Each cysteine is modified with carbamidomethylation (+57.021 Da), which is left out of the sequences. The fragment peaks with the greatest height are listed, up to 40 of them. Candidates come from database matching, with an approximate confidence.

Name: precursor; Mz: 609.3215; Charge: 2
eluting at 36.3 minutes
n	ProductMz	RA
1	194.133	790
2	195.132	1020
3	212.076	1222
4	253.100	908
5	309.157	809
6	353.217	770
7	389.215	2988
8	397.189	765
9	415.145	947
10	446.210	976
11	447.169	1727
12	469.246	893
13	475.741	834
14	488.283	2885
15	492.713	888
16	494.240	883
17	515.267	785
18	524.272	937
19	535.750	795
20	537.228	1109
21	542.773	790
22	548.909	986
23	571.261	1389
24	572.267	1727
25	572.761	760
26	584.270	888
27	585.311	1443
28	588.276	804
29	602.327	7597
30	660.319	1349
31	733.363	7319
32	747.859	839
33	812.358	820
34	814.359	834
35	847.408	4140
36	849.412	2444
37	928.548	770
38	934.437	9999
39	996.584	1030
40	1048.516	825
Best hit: VALSNMNVVDR (prob. 0.99)
Modifications: none
Monoisotopic mass: 1216.6234 Da
Mass error: +4.1 ppm
Bonds covered: 7 of 10
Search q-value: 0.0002
Neutral mass: 1216.628 Da
Order taken from the database: V1-A2, V9-R11
Explained peaks: 934.437 y8, 602.327 y5, 733.363 y6, 847.408 y7, 389.215 y3, 488.283 y4, 447.169 int. SNMN, 446.210 int. LSNM, 524.272 y9 2+, 515.267 y9-H2O 2+, 353.217 b4-H2O

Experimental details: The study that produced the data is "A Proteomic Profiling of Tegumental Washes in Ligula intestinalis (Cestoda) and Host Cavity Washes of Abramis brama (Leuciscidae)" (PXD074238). The sample: extract: PBS wash with protease inhibitors. The digest was prepared with trypsin. Data acquired on timsTOF Pro.